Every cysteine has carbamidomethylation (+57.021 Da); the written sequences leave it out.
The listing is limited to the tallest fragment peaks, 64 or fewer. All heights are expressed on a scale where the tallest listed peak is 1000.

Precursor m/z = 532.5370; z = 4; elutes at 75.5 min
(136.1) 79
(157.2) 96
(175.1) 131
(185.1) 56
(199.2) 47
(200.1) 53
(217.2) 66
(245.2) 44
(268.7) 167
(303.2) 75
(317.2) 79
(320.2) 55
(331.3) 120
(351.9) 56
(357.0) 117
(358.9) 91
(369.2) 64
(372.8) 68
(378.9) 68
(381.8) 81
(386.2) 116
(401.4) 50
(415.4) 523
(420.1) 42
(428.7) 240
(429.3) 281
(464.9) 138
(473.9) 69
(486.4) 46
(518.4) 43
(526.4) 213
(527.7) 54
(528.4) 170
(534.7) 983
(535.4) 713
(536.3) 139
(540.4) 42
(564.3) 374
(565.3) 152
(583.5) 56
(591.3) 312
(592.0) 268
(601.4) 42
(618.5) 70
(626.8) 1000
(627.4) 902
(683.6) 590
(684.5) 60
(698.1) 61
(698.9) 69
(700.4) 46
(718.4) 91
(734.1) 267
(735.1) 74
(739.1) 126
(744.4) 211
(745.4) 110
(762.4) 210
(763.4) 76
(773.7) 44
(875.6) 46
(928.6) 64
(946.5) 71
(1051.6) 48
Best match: YRPFPTIALPDRQWPNR - 99%
Formula: C99H147N29O24
Calculated monoisotopic mass: 2126.1174 Da
Precursor mass error: +0.7 ppm
Cleavages seen: 12 of 16
Precursor neutral mass: 2126.119 Da
Residues the ladder does not order: Y1-R2, P3-F4, Q13-W14, P15-N16
Ion assignments:
ion	m/z
y1-H2O	157.2
y1	175.1
b2-NH3	303.2
b2	320.2
b5++	331.3
y8+++	357.0
y3-NH3	369.2
b6++	381.8
y3	386.2
y6++	428.7
b8-H2O++	464.9
b8++	473.9
y7++	486.4
parent-H2O++++	528.4
y8++	534.7
b4	564.3
b4 13C	565.3
y9++	591.3
y10++	626.8
y11++	683.6
y5	700.4
y12++	734.1
b6-H2O	744.4
b6-H2O 13C	745.4
b6	762.4
b6 13C	763.4
b7	875.6
b8-H2O	928.6
b8	946.5

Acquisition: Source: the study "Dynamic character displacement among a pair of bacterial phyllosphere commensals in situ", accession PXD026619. The study covers Rhizobium sp. Leaf68 and Sphingomonas sp. Leaf257. Enzymatic digestion was performed using trypsin. Fragmentation: HCD; instrument: Orbitrap Fusion. Fragments were measured at unit resolution, so match them within 0.5 m/z.